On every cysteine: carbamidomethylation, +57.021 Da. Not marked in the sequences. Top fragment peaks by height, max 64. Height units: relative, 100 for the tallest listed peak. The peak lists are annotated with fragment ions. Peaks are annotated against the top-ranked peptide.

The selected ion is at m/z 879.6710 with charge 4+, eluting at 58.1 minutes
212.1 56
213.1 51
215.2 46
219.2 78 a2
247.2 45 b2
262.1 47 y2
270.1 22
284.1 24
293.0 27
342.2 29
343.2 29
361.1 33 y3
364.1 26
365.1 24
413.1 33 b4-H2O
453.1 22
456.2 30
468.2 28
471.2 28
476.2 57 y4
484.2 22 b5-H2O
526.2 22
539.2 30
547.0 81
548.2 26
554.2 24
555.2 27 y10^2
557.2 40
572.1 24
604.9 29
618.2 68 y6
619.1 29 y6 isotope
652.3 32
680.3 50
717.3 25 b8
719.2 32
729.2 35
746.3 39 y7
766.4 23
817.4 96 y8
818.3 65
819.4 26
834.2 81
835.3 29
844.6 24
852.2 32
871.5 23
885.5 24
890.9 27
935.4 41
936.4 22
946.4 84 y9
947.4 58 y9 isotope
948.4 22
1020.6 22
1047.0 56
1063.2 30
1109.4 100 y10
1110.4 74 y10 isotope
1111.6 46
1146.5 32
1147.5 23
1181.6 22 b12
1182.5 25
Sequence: FVPSASGATFDTPNPATGETLMTLYEAQAADVDK
Confidence in the match: fairly high
Mods: none; Monoisotopic mass: 3514.6450 Da; Explained intensity: 38%; Bonds covered: 11 of 33; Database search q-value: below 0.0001; Protein match: Putative aldehyde dehydrogenase DhaS (dhaS, O34660); Position in protein: 28-61; Protein's organism: Bacillus subtilis

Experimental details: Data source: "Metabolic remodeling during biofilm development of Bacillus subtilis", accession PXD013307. Organism(s): Bacillus subtilis subsp. subtilis NCIB 3610 = ATCC 6051 = DSM 10. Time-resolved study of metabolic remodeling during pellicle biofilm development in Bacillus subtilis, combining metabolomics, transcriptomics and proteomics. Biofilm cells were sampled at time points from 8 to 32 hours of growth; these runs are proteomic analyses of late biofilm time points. Conditions of this sample: strain: NCIB 3610; material: pellicle biofilm cells; time: 32 h. Proteins were proteolysed with trypsin. Peptides were fragmented with HCD. The fragment scans are low resolution (about ±0.5 m/z).